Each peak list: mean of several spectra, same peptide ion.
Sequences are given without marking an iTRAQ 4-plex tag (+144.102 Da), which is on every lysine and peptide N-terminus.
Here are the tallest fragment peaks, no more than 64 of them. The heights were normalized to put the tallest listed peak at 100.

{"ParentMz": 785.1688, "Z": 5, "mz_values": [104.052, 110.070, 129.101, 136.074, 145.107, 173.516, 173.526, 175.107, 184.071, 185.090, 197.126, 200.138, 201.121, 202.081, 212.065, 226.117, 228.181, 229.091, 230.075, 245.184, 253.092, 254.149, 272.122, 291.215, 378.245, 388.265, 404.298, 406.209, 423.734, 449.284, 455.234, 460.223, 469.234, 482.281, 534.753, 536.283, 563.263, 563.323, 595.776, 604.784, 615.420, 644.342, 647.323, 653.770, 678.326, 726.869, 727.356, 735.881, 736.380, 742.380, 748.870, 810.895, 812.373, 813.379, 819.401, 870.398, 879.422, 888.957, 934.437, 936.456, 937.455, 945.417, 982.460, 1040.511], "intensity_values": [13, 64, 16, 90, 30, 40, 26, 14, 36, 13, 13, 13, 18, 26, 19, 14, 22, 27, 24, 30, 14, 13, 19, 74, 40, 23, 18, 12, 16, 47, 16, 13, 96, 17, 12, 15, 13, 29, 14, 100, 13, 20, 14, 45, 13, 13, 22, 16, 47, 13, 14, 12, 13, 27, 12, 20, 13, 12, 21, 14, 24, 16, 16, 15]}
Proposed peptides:
1. INGTNIDEMNHIENQLNSSNNQLNDDNYNASK (90%)
PTMs: only the fixed ones
Elemental formula: C154[13C]6H253N49[15N]2O62S
Theoretical neutral mass: 3920.8075 Da
Intensity explained: 39%
Backbone bonds with an ion: 9 of 31
Order taken from the database: I1-N5, I6-I12, L16-Y28
What each peak is: imm. M at 104.052 | imm. H at 110.070 | imm. Y at 136.074 | whole tag at 145.107 | y1 at 291.215 | y2 at 378.245 | y3 at 449.284 | y7-H2O++ at 469.234 | y4 at 563.323 | b5 at 644.342 | b12++ at 748.870 | b13++ at 813.379 | b14++ at 870.398 | b15++ at 934.437 | y7-H2O at 937.455 | b16-NH3++ at 982.460

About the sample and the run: Sample species: Plasmodium falciparum. Ion dissociation was performed by HCD.